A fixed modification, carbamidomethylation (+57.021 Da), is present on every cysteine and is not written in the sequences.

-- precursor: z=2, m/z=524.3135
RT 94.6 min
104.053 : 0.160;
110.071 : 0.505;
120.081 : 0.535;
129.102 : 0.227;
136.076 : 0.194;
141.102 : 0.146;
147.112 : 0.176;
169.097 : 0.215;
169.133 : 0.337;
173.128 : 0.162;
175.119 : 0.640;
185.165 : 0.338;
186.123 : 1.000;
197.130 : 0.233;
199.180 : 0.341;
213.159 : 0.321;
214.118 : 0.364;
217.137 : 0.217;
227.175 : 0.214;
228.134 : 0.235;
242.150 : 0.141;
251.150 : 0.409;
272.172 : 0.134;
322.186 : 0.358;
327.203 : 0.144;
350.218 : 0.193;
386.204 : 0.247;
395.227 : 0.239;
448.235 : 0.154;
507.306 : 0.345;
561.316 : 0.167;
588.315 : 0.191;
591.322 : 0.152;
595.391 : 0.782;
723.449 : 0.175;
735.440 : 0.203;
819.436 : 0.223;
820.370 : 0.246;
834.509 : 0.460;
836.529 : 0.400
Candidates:
  NVVNLITFK - 0.98
PTMs: none
Calculated monoisotopic mass: 1046.6124 Da
Precursor mass error: +0.0 ppm
Bonds covered: 4 of 8
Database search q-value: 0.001
Neutral mass: 1046.612 Da
Stretches of unproven order: N1-V2, N4-I6, T7-F8
Matched peaks: 120.081 [immonium F], 129.102 [y1-H2O], 147.112 [y1], 186.123 [a2], 214.118 [b2], 327.203 [int VNL], 395.227 [y3], 735.440 [y6], 834.509 [y7]

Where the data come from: The sample was digested using trypsin. The spectra were recorded with HCD fragmentation.